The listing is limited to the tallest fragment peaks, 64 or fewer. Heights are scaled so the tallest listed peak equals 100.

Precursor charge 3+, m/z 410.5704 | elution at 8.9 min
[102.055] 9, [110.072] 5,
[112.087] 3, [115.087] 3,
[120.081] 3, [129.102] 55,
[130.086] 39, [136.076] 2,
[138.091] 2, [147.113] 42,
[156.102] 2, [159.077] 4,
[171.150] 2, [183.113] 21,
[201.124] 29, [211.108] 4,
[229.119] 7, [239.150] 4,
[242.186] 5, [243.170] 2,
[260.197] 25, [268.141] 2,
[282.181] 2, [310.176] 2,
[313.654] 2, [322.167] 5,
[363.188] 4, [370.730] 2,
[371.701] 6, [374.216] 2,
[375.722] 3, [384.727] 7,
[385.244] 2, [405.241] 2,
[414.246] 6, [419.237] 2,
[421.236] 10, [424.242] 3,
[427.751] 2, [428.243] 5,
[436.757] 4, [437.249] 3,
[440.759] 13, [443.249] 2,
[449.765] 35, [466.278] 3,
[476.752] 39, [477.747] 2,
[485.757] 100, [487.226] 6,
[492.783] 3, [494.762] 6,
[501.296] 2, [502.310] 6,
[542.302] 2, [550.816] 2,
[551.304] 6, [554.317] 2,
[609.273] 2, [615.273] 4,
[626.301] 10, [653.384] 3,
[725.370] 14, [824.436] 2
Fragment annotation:
y1 147.113
y2 260.197
y8^2 501.296
b2 229.119
b6^2 384.727
b7^2 428.243
b8^2 485.757
b9^2 542.302
y1-18 129.102
y1-17 130.086
y2-18 242.186
y2-17 243.170
y7-17^2 443.249
y8-17^2 492.783
b2-18 211.108
b3-18 310.176
b4-18 466.278
b6-18^2 375.722
b7-18^2 419.237
b8-18^2 476.752
a1 102.055
a2 201.124
QRSD internal 487.226
imm. R-17 112.087
Top hit: EVVRQRSDLK 0.99
Modifications: none
Calculated mass: 1228.6888 Da
Precursor mass error: +0.5 ppm
Intensity explained: 65%
Backbone bonds with an ion: 5 of 9
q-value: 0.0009
Stretches of unproven order: E1-V2, V3-R6

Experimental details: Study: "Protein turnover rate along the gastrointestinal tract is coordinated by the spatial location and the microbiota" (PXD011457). The sample comes from Mus musculus. Sample conditions: fraction: SAX fraction pH 11. Digestion enzyme: trypsin. Fragmentation method: HCD.